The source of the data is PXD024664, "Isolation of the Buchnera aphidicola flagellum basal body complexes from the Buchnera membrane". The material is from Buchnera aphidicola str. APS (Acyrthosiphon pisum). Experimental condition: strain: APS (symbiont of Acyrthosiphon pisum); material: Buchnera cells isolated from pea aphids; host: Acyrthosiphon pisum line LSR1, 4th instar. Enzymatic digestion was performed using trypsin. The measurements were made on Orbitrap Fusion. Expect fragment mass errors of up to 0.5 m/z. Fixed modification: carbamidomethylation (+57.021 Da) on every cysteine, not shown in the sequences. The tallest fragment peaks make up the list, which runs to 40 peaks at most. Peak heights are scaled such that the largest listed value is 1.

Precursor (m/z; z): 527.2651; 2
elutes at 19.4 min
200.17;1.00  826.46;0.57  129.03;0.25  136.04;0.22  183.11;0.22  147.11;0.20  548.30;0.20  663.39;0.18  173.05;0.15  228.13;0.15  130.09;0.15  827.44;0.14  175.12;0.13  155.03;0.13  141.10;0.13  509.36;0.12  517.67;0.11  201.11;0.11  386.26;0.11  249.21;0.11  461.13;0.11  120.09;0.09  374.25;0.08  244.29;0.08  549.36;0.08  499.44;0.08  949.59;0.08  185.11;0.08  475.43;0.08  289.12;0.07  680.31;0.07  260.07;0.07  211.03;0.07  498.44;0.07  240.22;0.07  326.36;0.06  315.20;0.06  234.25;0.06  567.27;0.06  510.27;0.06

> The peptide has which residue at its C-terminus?
Residue: lysine (K).

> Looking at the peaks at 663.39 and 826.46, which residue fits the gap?
The spacing of 163.07 matches tyrosine (Y), whose residue mass is 163.06.

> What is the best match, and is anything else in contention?
NIYDSSNIK
Certainty: very strong, 99%

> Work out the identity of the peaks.
mz,ion
147.11,y1
260.07,y2
374.25,y3
461.13,y4
548.30,y5
663.39,y6
826.46,y7
228.13,b2
680.31,b6
129.03,y1-H2O
211.03,b2-NH3
200.17,a2
136.04,immonium Y
549.36,y5 13C
827.44,y7 13C

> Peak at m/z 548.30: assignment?
m/z 548.30: y5, the last 5 residues (SSNIK), charge 1+.

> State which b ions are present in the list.
b2 and b6.

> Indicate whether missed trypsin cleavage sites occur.
No site was missed.